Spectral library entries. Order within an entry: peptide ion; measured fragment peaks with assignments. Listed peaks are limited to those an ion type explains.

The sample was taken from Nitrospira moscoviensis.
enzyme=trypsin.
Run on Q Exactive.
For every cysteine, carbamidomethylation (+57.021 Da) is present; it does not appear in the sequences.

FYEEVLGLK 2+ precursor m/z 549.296
84.081 3 imm(K-NH3)
86.097 8 imm(L/I)
102.055 2 imm(E)
120.080 100 imm(F)
129.102 7 y_1-H2O
130.086 3 y_1-NH3
136.075 65 imm(Y)
147.112 10 y_1
171.112 1 internal-LG
201.122 1 internal-EV-CO
229.117 1 internal-EV
259.091 7 internal-EE
260.195 4 y_2
265.117 3 internal-YE-CO
270.179 2 internal-VLG
283.143 43 a_2
293.112 4 internal-YE
311.137 5 b_2
317.217 17 y_3
340.148 3 internal-EEV-H2O
358.160 5 internal-EEV
399.222 1 internal-EVLG
422.154 3 internal-YEE
430.301 11 y_4
529.368 5 y_5
640.397 1 y_6-H2O
658.409 7 y_6
769.442 3 y_7-H2O
787.452 18 y_7
950.514 6 y_8
Confidence: 99%

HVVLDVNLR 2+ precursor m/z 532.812
86.097 91 imm(L/I)
110.071 100 imm(H)
175.118 36 y_1
209.139 91 a_2
237.133 41 b_2
318.191 19 b_3-H2O
501.310 31 y_4
616.331 9 y_5
729.418 13 y_6
828.496 45 y_7
927.551 15 y_8
Confidence: 99%